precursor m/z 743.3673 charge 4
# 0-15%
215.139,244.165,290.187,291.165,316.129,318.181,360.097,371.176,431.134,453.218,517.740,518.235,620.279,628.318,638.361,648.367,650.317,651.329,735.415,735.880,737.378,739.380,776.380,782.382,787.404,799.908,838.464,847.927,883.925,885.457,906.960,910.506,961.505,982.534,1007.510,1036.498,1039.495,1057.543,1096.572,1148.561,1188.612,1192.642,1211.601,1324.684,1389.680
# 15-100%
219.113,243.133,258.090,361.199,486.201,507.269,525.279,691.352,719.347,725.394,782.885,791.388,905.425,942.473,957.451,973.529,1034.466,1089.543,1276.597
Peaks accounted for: 291.165 is y3 +GSK | 525.279 is y5 +PH | 638.361 is y6 +I | 725.394 is y7 +S | 982.534 is y10 +GSL | 1096.572 is y11 +N | 1211.601 is y12 +D | 1324.684 is y13 +L | 791.388 is y15++ +PC(cam) | 847.927 is y16++ +I | 620.279 is b5 | 719.347 is b6 +V | 905.425 is b7 +W | 453.218 is b7++ | 1034.466 is b8 +E | 517.740 is b8++ | 1276.597 is b10 +LE | 1389.680 is b11 +I | 507.269 is y5-H2O | 782.382 is y15-H2O++ | 691.352 is a6 | 215.139 is int. EL-CO | 243.133 is int. EL | 258.090 is int. PC(cam) | 316.129 is int. WE | 371.176 is int. IPC(cam) | 486.201 is int. PC(cam)LD | 782.885 is y15-H2O++ M+1
Assignment: RNEYGVWELEIPC(cam)LDNGSLSIPHGSK (confident, 99%)
Elemental formula: C130H200N36O42S
Calculated monoisotopic mass: 2969.4342 Da
Explained intensity: 58%
Backbone bonds with an ion: 14 of 25
Neutral mass: 2969.440 Da
Residues the ladder does not order: R1-G5, L9-E10, P12-C13, G17-L19, P22-H23, G24-K26

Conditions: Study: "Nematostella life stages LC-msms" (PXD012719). Biological source: Nematostella vectensis. Proteins were proteolysed with trypsin. Run on Q Exactive, fragmented with HCD.